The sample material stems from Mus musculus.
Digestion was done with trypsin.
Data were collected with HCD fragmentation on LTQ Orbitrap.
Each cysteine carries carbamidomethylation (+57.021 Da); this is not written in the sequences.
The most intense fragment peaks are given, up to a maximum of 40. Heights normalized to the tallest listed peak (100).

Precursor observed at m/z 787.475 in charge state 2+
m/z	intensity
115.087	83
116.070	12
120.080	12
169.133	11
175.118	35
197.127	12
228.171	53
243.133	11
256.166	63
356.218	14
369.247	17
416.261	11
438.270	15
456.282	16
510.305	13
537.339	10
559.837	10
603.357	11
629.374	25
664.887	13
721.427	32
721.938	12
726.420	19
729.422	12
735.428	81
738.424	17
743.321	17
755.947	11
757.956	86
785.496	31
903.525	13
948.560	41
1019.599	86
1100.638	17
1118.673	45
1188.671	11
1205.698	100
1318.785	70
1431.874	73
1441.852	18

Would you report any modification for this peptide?
Yes, dimethylation on the N-terminus and dimethylation on K8.

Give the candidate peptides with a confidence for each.
[+28.0313]-NLLSVAYK[+28.0313]NVIGAR
Match probability: 90%

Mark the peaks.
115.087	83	a1
116.070	12	?
120.080	12	?
169.133	11	?
175.118	35	y1
197.127	12	?
228.171	53	a2
243.133	11	?
256.166	63	b2
356.218	14	?
369.247	17	b3
416.261	11	y4
438.270	15	b4-H2O
456.282	16	b4
510.305	13	y9 2+
537.339	10	b5-H2O
559.837	10	y10 2+
603.357	11	y11 2+
629.374	25	y6
664.887	13	?
721.427	32	?
721.938	12	?
726.420	19	?
729.422	12	?
735.428	81	?
738.424	17	?
743.321	17	?
755.947	11	?
757.956	86	?
785.496	31	y7
903.525	13	?
948.560	41	y8
1019.599	86	y9
1100.638	17	?
1118.673	45	y10
1188.671	11	y11-NH3
1205.698	100	y11
1318.785	70	y12
1431.874	73	y13
1441.852	18	?

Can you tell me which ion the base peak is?
Ion y11 is the peak at m/z 1205.698: the last 11 residues (SVAYKNVIGAR), charge 1+.

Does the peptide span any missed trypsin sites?
None.

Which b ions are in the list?
b2, b3 and b4.